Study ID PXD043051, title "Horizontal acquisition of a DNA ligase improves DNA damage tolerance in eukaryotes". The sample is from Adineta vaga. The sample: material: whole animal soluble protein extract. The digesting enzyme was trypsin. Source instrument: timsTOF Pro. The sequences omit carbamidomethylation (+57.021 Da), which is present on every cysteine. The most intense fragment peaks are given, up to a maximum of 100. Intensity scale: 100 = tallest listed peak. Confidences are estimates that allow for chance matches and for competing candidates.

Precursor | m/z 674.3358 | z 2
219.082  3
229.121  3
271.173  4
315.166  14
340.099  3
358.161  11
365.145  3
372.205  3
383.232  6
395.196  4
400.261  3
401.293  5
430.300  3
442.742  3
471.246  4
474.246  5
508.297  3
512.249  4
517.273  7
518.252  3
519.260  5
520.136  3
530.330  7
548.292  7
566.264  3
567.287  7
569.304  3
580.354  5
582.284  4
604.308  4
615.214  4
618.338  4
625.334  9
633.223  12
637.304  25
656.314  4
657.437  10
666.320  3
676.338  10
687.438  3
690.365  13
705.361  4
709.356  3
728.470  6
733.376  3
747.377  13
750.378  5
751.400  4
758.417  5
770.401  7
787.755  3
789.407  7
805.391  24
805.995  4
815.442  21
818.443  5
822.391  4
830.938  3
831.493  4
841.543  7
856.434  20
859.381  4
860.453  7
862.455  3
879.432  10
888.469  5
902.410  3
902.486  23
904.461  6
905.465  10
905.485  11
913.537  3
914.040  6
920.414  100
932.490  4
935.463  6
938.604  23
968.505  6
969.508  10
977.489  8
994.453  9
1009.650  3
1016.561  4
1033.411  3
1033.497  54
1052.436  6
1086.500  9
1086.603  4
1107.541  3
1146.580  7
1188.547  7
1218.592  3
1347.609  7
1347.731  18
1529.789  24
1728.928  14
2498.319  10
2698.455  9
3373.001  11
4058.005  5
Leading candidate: SNLLDDCEIIR (firm, 99%)
Formula: C55H94N16O21S
Calculated mass: 1346.6500 Da
Precursor error: +5.2 ppm
Backbone bonds with an ion: 7 of 10
Precursor neutral mass: 1346.657 Da
Matched peaks:
y2-NH3: 271.173
b3: 315.166
y3: 401.293
internal DDCE: 520.136
y4: 530.330
y5: 690.365
y6: 805.391
y7-H2O: 902.410
y7: 920.414
y8: 1033.497
y9: 1146.580